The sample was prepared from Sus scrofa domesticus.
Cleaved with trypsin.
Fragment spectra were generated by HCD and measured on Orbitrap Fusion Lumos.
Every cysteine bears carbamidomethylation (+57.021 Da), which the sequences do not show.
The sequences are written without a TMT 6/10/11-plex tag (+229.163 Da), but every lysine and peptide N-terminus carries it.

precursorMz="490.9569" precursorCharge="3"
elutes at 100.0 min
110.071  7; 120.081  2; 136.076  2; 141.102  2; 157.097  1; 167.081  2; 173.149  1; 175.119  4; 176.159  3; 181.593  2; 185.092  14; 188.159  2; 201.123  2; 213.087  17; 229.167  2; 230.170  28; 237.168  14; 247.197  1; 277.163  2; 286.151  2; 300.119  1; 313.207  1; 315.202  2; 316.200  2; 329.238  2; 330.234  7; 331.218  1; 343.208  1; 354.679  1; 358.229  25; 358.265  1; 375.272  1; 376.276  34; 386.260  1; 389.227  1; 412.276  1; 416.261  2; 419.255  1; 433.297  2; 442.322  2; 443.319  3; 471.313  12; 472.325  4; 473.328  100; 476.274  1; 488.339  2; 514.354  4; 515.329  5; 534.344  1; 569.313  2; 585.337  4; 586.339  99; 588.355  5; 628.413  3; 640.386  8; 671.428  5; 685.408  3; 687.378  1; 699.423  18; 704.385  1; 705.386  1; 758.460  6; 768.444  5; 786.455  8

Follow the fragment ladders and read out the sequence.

With a charge of 3+, the precursor at m/z 490.9569 amounts to 1469.849 Da as a neutral molecule.

Reading from the C-terminal end, the y series starts at water plus a proton (19.018):
y1 376.276: +357.258 = K(+229.16)
y2 473.328: +97.052 = P
y3 588.355: +115.027 = D
y4 685.408: +97.053 = P
Intact peptide (MH+) less the final y ion: 785.45 = a stretch that the mass alone does not identify

Reading from the N-terminal end, the b series starts at a proton (1.007):
b1 358.229: +357.222 = Q with the terminal +229.16
b2 471.313: +113.084 = L/I
b3 586.339: +115.026 = D
b4 699.423: +113.084 = L/I
b5 786.455: +87.032 = S

The sequence assigned to this spectrum is QLDLSPDPK, and its computed mass is 1469.850 Da. The ladders do not distinguish L from I.

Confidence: confident, 99%
Fragment annotation: y2 473.328 | b3 586.339 | y1 376.276 | intact tag 230.170 | b1 358.229 | b4 699.423 | internal-PD 213.087 | internal-SP 185.092 | y2^2 237.168 | b2 471.313 | b5 786.455 | a1 330.234 | a5 758.460 | y3 588.355 | b5-H2O 768.444 | a4 671.428 | a2 443.319 | y4 685.408 | b3-NH3 569.313 | internal-SP-H2O 167.081 | internal-LS 201.123 | y1-H2O 358.265 | internal-SPD 300.119 | y4^2 343.208 | internal-SP-CO 157.097
Further peaks fit a co-eluting peptide: M(+15.99)VLDHLVIQR [z=3] - y1 175.119 | y3 416.261 | b2 476.274 | y4 515.329 | y5 628.413 | b4 704.385